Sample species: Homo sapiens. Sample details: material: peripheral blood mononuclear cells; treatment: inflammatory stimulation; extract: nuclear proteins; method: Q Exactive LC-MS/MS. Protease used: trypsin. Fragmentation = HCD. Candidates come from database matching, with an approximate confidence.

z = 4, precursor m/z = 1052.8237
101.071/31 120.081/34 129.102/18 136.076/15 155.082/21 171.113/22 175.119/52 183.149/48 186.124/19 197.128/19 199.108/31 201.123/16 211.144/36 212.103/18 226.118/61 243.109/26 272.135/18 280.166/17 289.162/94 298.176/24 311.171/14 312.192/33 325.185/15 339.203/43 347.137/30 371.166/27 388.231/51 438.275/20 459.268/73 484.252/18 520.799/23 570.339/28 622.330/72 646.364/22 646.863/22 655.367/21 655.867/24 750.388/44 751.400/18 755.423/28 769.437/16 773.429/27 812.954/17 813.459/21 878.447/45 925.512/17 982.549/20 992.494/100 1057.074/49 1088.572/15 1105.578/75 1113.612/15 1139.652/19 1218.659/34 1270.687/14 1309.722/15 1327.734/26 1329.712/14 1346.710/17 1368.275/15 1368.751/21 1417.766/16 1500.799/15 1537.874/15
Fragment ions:
  175.119 y1
  289.162 y2
  388.231 y3
  459.268 y4
  622.330 y5
  750.388 y6
  878.447 y7
  992.494 y8
  1105.578 y9
  1218.659 y10
  1346.710 y11
  1417.766 y12
  199.108 b2
  312.192 b3
  773.429 b7
  520.799 b10^2
  1139.652 b11
  570.339 b11^2
  1327.734 b13
  1537.874 b15
  769.437 b15^2
  812.954 b16^2
  925.512 b18^2
  272.135 y2-17
  1500.799 y13-64
  755.423 b7-18
  1309.722 b13-18
  655.367 b13-18^2
  655.867 b13-17^2
  171.113 a2
  155.082 int PG
  183.149 int PL-28
  201.123 int IS
  211.144 int PL
  212.103 int PN
  226.118 int PQ
  243.109 int NQ
  280.166 int PIS-18
  298.176 int PIS
  325.185 int LPN
  339.203 int PQL
  347.137 int M(ox)AQ
  371.166 int NQQ
  484.252 int NQQL
  101.071 imm(Q)
  136.076 imm(Y)
  813.459 b16^2 isotope
Assignment: TPLPNLHPGLVSTPISPQLVNQQLVM(ox)AQLLNQQYAVNR (0.99)
PTMs: oxidation on M26
Molecular formula: C187H307N53O55S
Share of listed intensity explained: 81%
Bond coverage: 21 of 37
Neutral mass: 4207.266 Da
Stretches of unproven order: T1-P2, P4-H7, P8-L10, S12-T13, P14-I15, P17-Q18, L19-M26